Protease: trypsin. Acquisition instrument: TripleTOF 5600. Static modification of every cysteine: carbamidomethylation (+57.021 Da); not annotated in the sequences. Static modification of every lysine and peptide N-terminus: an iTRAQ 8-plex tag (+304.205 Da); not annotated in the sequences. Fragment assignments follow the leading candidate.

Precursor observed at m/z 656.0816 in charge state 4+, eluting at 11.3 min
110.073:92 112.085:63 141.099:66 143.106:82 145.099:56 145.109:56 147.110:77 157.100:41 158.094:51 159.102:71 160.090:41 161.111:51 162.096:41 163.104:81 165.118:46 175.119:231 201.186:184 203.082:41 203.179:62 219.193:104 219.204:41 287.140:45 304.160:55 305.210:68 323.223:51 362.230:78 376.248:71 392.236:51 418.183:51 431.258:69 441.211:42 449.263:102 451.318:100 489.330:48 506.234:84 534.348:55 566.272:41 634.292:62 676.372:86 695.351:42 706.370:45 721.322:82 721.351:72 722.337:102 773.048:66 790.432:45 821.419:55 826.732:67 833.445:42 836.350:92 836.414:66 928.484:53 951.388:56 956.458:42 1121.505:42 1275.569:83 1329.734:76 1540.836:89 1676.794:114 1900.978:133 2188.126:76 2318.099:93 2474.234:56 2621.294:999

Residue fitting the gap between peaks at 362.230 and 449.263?
The distance between the peaks is 87.033, which fits the residue mass of serine (S), 87.032.

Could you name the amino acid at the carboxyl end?
Arginine, written R.

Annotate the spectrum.
175.119 is y1, 304.160 is y2, 506.234 is y4, 634.292 is y5, 721.322 is y6, 836.350 is y7, 951.388 is y8, 1275.569 is y12, 362.230 is b1, 449.263 is b2, 790.432 is b5, 1900.978 is b15, 158.094 is y1-NH3, 431.258 is b2-H2O, 1329.734 is b9-NH3, 1540.836 is b12-NH3, 534.348 is a3, 2621.294 is parent, 112.085 is immonium R-NH3, 305.210 is whole tag

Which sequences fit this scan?
GSINNRPFRPGGLDDSQAMER [99%]

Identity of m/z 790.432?
mz=790.432; ion=b5; description=the first 5 residues (GSINN), charge 1+

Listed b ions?
b1, b2, b5 and b15.

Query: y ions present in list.
y1, y2, y4, y5, y6, y7, y8 and y12.

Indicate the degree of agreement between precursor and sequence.
Error in ppm: -4.2 (calculated m/z 656.0843).